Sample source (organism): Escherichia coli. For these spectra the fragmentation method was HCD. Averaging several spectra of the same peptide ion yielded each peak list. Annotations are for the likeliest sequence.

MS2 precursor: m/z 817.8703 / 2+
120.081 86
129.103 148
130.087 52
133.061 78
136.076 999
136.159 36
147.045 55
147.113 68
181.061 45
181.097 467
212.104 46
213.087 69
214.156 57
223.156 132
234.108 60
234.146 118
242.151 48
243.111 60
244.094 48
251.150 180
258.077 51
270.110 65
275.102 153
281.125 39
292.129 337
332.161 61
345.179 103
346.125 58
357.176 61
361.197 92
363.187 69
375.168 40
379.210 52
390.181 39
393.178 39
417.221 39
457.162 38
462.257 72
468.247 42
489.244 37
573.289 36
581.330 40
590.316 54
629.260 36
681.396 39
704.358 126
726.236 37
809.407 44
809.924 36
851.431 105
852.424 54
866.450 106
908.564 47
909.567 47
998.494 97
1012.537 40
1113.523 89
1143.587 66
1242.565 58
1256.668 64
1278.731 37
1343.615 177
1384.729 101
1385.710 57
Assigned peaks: 136.08 [Y immonium] | 292.13 [b_2] | 1343.62 [y_11] | 275.10 [b_2-NH3] | 129.10 [y_1-H2O] | 704.36 [y_6] | 234.15 [y_2] | 851.43 [y_7] | 345.18 [y_3-H2O] | 998.49 [y_8] | 1113.52 [y_9] | 120.08 [F immonium] | 462.26 [y_4] | 363.19 [y_3] | 147.11 [y_1] | 357.18 [int(QVE)] | 243.11 [int(NQ)] | 1242.57 [y_10] | 346.13 [int(TED)] | 852.42 [y_7 isotope] | 590.32 [y_5] | 130.09 [y_1-NH3] | 375.17 [b_3-H2O] | 390.18 [int(FNQ)] | 393.18 [b_3] | 489.24 [int(FNQV)] | 573.29 [y_5-NH3]
Interpretation: YQTEDFFNQVESK (very high)
Theoretical neutral mass: 1633.7260 Da; Matched intensity: 56%; Order not shown by the fragments: Y1-Q2